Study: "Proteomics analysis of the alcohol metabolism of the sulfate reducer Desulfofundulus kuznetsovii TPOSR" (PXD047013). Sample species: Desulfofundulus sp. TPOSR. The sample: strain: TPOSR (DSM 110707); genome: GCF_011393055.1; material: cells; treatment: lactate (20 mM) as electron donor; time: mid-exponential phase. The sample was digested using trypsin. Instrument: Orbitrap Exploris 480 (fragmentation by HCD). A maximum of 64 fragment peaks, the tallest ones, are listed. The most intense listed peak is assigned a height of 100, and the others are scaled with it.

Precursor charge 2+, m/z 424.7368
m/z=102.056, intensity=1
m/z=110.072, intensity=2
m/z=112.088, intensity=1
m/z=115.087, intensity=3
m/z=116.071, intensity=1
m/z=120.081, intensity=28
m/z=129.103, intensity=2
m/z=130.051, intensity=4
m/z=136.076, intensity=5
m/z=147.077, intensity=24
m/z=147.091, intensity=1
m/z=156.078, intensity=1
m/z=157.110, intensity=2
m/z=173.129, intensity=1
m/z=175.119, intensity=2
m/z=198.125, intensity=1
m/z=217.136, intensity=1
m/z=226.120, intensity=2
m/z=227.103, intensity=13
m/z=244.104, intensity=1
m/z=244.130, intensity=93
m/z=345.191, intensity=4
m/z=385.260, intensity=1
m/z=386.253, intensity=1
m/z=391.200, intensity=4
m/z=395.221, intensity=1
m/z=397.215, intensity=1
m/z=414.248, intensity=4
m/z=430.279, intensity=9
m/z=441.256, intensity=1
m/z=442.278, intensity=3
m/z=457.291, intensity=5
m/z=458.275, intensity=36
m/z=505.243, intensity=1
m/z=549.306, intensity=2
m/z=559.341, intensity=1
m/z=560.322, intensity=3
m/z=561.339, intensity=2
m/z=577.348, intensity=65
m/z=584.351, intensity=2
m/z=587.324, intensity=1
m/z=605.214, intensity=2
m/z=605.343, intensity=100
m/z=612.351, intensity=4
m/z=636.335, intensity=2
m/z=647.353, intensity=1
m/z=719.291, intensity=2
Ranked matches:
  RSTIFPQ (confidence 0.70)
  RTSIFPQ (confidence 0.10)
Precursor neutral mass: 847.459 Da
Peak identities (first sequence): [(112.088, "immonium R-NH3"), (120.081, "immonium F"), (130.051, "y1-NH3+"), (147.077, "y1+"), (226.120, "y2-H2O+"), (227.103, "y2-NH3+"), (244.130, "y2+"), (345.191, "b3+"), (391.200, "y3+"), (430.279, "a4+"), (458.275, "b4+"), (577.348, "a5+"), (605.343, "b5+")]